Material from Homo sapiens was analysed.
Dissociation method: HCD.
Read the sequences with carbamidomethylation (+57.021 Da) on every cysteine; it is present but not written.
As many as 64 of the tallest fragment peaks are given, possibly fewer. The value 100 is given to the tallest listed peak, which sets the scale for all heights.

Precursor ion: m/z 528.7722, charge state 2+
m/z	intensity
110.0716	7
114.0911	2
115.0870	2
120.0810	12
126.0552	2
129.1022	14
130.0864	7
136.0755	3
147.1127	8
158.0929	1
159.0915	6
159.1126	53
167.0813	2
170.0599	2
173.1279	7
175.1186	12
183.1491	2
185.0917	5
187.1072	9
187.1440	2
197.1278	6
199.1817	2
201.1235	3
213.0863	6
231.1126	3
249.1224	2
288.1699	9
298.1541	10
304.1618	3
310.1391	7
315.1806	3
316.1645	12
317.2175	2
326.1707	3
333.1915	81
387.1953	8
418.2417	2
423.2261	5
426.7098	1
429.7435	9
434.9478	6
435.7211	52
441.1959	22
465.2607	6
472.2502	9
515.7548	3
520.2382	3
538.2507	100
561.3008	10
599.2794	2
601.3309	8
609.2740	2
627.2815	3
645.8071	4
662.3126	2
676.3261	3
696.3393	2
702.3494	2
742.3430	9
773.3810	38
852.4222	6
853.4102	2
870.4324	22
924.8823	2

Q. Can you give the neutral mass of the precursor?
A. 1055.530 Da, obtained as 2 × (m/z − 1.00728).

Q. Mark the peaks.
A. y1 at 147.11, y2 at 333.19, y4 at 561.30, y5 at 676.33, y6 at 773.38, y6^2 at 387.20, y7 at 870.43, y7^2 at 435.72, b2 at 187.11, y1-H2O at 129.10, y1-NH3 at 130.09, y2-H2O at 315.18, y2-NH3 at 316.16, y7-H2O at 852.42, y7-NH3 at 853.41, a2 at 159.11, int. PD-CO at 185.09, int. VP at 197.13, int. PD at 213.09, int. PPD at 310.14, int. PDL at 326.17, int. PPDL at 423.23, int. PDLD at 441.20, int. PPDLD at 538.25, imm(W) at 159.09

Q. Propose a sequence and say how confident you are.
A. SVPPDLDWK - 0.99

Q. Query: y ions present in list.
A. y1, y2, y4, y5, y6 and y7.

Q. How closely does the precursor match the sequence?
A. The mass error is +1.0 ppm, as the calculated m/z is 528.7717.

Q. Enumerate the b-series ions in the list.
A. b2.

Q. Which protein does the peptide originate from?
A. G protein-coupled receptor kinase 6 (GRK6, P43250), residues 532 to 540.